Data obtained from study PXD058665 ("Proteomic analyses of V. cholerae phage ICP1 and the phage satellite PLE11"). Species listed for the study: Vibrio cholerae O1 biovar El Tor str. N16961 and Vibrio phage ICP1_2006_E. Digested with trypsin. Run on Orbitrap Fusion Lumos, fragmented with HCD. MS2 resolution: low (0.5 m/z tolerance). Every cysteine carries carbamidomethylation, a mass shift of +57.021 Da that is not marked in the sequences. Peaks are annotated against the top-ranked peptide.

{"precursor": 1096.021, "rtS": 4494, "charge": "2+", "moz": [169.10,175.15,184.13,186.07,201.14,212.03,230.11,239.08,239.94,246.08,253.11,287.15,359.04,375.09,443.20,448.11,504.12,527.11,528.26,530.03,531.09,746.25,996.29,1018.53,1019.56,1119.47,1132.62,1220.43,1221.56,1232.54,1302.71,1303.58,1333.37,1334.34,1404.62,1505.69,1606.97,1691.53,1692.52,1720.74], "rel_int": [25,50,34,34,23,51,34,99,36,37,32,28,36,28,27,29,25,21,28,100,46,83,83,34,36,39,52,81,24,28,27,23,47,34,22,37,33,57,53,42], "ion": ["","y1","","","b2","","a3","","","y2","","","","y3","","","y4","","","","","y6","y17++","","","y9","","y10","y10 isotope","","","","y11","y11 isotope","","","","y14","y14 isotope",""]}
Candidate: VTGQNPNFLTEEDIEEEAR
How sure: near certain, 99%
Modified residues: none
Chemical formula: C92H143N25O37
Calculated monoisotopic mass: 2190.0077 Da
Matched intensity: 42%
Backbone bonds with an ion: 10 of 18
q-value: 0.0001
Protein: Uncharacterized protein ORF126 (ORF126, F1D1E9)
Residues the ladder does not order: V1-T2, G3-N5, P6-F8, E11-D13, I14-E15